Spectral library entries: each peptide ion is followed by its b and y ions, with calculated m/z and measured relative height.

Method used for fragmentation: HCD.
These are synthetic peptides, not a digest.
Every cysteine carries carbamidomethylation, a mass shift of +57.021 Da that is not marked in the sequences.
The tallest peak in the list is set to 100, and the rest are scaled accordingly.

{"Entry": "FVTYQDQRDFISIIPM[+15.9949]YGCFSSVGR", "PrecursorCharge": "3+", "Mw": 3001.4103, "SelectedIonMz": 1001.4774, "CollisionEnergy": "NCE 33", "data": {"1276.545": [100, "y11"],"638.776": [76, "y11(2+)"],"1032.457": [42, "y9"],"869.393": [31, "y8"],"247.144": [28, "b2"],"1726.880": [22, "b14"],"348.192": [17, "b3"],"650.801": [17, "b10(2+)"],"1613.796": [17, "b13"],"577.267": [16, "b9(2+)"],"1300.596": [15, "b10"],"1500.712": [14, "b12"],"652.341": [11, "y6"],"1153.527": [11, "b9"],"505.273": [9, "y5"],"232.140": [9, "y2"],"750.859": [9, "b12(2+)"],"812.372": [8, "y7"],"1179.492": [8, "y10"],"1389.629": [6, "y12"],"695.318": [6, "y12(2+)"],"1413.680": [6, "b11"],"1038.500": [6, "b8"],"175.119": [5, "y1"],"418.241": [5, "y4"],"331.209": [4, "y3"],"707.344": [4, "b11(2+)"],"590.250": [3, "y10(2+)"],"1589.745": [3, "y14"],"511.255": [2, "b4"]}}

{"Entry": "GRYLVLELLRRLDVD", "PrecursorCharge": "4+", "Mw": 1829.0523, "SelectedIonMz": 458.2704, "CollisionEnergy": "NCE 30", "data": {"621.364": [100, "y10(2+)"],"564.822": [51, "y9(2+)"],"490.277": [42, "b4"],"670.898": [22, "y11(2+)"],"377.193": [19, "b3"],"589.346": [17, "b5"],"500.301": [13, "y8(2+)"],"214.130": [8, "b2"],"533.323": [5, "b13(3+)"],"134.045": [5, "y1"]}}

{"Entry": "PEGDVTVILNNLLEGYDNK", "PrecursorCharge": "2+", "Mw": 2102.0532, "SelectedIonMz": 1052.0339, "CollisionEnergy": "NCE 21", "data": {"1405.732": [100, "y12"],"698.336": [93, "b7"],"811.420": [81, "b8"],"1292.648": [80, "y11"],"924.504": [73, "b9"],"596.267": [69, "y5"],"498.219": [69, "b5"],"1179.564": [55, "y10"],"725.310": [54, "y6"],"261.156": [49, "y2"],"376.183": [48, "y3"],"399.151": [47, "b4"],"599.267": [41, "b6"],"838.394": [28, "y7"]}}

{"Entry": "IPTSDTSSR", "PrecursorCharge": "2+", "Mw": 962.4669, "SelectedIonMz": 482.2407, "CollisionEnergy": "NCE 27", "data": {"425.699": [100, "y8(2+)"],"753.337": [20, "y7"],"850.390": [19, "y8"],"652.290": [10, "y6"],"211.144": [5, "b2"],"450.231": [3, "y4"],"377.172": [1, "y7(2+)"],"175.119": [1, "y1"],"565.258": [1, "y5"],"349.183": [1, "y3"],"312.192": [1, "b3"]}}

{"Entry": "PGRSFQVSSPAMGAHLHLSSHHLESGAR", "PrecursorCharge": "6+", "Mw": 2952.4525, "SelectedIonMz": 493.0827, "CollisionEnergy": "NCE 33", "data": {"570.292": [100, "y16(3+)"],"613.973": [100, "y17(3+)"],"632.336": [91, "y6"],"337.174": [75, "b6(2+)"],"519.252": [75, "y5"],"473.741": [74, "b9(2+)"],"385.201": [73, "y7(2+)"],"597.305": [63, "y11(2+)"],"665.834": [61, "y12(2+)"],"175.119": [56, "y1"],"540.763": [45, "y10(2+)"],"673.342": [45, "b6"],"430.225": [45, "b8(2+)"],"386.709": [38, "b7(2+)"],"722.376": [37, "y13(2+)"],"390.210": [36, "y4"],"637.652": [35, "y18(3+)"],"769.395": [34, "y7"],"527.606": [33, "y14(3+)"],"654.332": [27, "b19(3+)"],"155.081": [25, "b2"],"551.285": [22, "y15(3+)"],"772.410": [20, "b7"],"453.731": [19, "y8(2+)"],"497.247": [17, "y9(2+)"],"522.267": [16, "b10(2+)"],"557.786": [16, "b11(2+)"],"625.321": [16, "b18(3+)"],"670.003": [15, "y19(3+)"],"1080.518": [10, "y10"],"683.343": [10, "b20(3+)"],"303.178": [9, "y3"],"906.454": [8, "y8"],"859.442": [8, "b8"],"481.920": [6, "y13(3+)"]}}

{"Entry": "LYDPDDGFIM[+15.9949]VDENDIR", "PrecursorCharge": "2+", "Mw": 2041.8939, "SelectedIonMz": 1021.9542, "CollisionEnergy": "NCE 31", "data": {"1007.446": [100, "y8"],"288.203": [98, "y2"],"826.367": [92, "y14(2+)"],"761.342": [75, "y6"],"1120.530": [68, "y9"],"860.411": [59, "y7"],"646.315": [46, "y5"],"392.182": [32, "b3"],"1324.620": [29, "y11"],"175.119": [25, "y1"],"277.155": [21, "b2"],"517.273": [16, "y4"],"1267.599": [15, "y10"],"923.378": [11, "b8"],"1651.727": [11, "y14"],"1439.647": [10, "y12"],"883.881": [6, "y15(2+)"],"403.230": [5, "y3"],"776.310": [4, "b7"],"1554.674": [4, "y13"],"1036.462": [4, "b9"],"719.288": [3, "b6"]}}

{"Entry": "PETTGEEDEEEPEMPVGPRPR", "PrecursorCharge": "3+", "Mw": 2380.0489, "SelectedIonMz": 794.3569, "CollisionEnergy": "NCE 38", "data": {"227.103": [100, "b2"],"568.306": [83, "y10(2+)"],"761.870": [51, "y13(2+)"],"1077.984": [33, "y19(2+)"],"455.258": [33, "y8(2+)"],"976.936": [26, "y17(2+)"],"778.468": [25, "y7"],"328.150": [24, "b3"],"389.738": [22, "y7(2+)"],"1135.604": [21, "y10"],"1027.460": [20, "y18(2+)"],"632.827": [20, "y11(2+)"],"272.172": [19, "y2"],"697.348": [15, "y12(2+)"],"819.383": [15, "y14(2+)"],"883.904": [14, "y15(2+)"],"909.509": [13, "y8"],"582.347": [13, "y5"],"1142.505": [12, "y20(2+)"],"175.119": [8, "y1"],"525.326": [7, "y4"],"948.426": [7, "y16(2+)"],"681.415": [3, "y6"],"291.677": [3, "y5(2+)"],"859.332": [3, "b8"],"1264.647": [2, "y11"],"429.198": [2, "b4"],"988.374": [2, "b9"],"519.779": [2, "y9(2+)"],"1038.551": [2, "y9"],"1393.689": [1, "y12"]}}

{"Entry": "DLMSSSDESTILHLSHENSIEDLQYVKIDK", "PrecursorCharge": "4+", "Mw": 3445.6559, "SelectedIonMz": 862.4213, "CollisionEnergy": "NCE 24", "data": {"1029.842": [100, "y27(3+)"],"229.118": [73, "b2"],"1073.522": [53, "y28(3+)"],"1000.831": [44, "y26(3+)"],"971.821": [27, "y25(3+)"],"360.159": [22, "b3"],"942.810": [14, "y24(3+)"],"447.191": [10, "b4"],"904.468": [8, "y23(3+)"],"861.454": [6, "y22(3+)"],"1084.553": [5, "y18(2+)"],"1024.820": [5, "b27(3+)"],"847.436": [5, "y14(2+)"],"1062.515": [5, "b28(3+)"],"893.509": [4, "y7"],"765.451": [3, "y6"],"1121.620": [3, "y9"],"959.481": [3, "y16(2+)"],"1016.023": [3, "y17(2+)"],"1250.663": [2, "y10"],"147.113": [2, "y1"],"503.319": [2, "y4"],"375.224": [2, "y3"]}}

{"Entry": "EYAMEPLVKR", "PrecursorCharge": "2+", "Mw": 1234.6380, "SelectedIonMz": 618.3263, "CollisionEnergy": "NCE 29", "data": {"612.419": [100, "y5"],"943.539": [51, "y8"],"872.502": [42, "y7"],"741.462": [39, "y6"],"293.113": [26, "b2"],"364.150": [23, "b3"],"472.273": [20, "y8(2+)"],"553.805": [10, "y9(2+)"],"175.119": [10, "y1"],"306.713": [9, "y5(2+)"],"436.755": [7, "y7(2+)"],"303.214": [6, "y2"],"402.282": [4, "y3"],"624.233": [2, "b5"],"371.235": [1, "y6(2+)"],"495.191": [1, "b4"],"515.366": [1, "y4"]}}

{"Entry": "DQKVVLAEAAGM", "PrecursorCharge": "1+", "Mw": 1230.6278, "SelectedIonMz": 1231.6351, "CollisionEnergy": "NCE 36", "data": {"471.256": [100, "b4"],"570.325": [55, "b5"],"244.093": [41, "b2"],"372.188": [32, "b3"],"683.409": [29, "b6"],"754.446": [20, "b7"],"954.525": [13, "b9"],"883.488": [12, "b8"],"1025.563": [8, "b10"],"278.117": [4, "y3"],"478.197": [3, "y5"],"207.080": [2, "y2"]}}